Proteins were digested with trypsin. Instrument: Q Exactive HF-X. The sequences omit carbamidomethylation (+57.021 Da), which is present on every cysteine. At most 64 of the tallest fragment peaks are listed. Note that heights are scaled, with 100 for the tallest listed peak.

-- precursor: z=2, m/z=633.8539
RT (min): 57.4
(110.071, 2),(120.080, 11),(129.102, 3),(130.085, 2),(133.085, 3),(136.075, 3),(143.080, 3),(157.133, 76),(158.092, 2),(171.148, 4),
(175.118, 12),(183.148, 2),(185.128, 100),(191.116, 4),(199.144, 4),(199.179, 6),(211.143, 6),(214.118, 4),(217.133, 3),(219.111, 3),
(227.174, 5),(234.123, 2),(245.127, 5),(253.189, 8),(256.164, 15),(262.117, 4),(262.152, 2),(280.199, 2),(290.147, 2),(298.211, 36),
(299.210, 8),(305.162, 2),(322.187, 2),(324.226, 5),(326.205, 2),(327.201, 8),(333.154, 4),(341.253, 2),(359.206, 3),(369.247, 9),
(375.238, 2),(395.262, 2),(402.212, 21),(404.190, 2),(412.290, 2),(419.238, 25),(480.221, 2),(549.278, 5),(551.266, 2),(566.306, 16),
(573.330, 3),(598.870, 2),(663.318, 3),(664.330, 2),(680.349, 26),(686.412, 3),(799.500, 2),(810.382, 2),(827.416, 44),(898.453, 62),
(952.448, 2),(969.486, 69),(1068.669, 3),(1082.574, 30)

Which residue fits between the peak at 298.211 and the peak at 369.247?
They sit 71.036 apart, and that matches alanine (A) (residue mass 71.037).

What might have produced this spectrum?
ALLAAFNFPFR
P(correct): 0.99

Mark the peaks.
immonium F = 120.080, AA internal = 143.080, a2 = 157.133, y1-NH3 = 158.092, y1 = 175.118, b2 = 185.128, AF-CO internal = 191.116, LL-CO internal = 199.179, FP-CO internal = 217.133, AF internal = 219.111, LL internal = 227.174, FN-CO internal = 234.123, FP internal = 245.127, LAA internal = 256.164, FN internal = 262.117, b3-H2O = 280.199, AAF internal = 290.147, b3 = 298.211, y2-NH3 = 305.162, y2 = 322.187, AFN internal = 333.154, a4 = 341.253, b4 = 369.247, y3-NH3 = 402.212, AAFN internal = 404.190, y3 = 419.238, AFNF internal = 480.221, y4-NH3 = 549.278, y4 = 566.306, y5-NH3 = 663.318, y5 = 680.349, y6-NH3 = 810.382, y6 = 827.416, y7 = 898.453, y8 = 969.486, y9 = 1082.574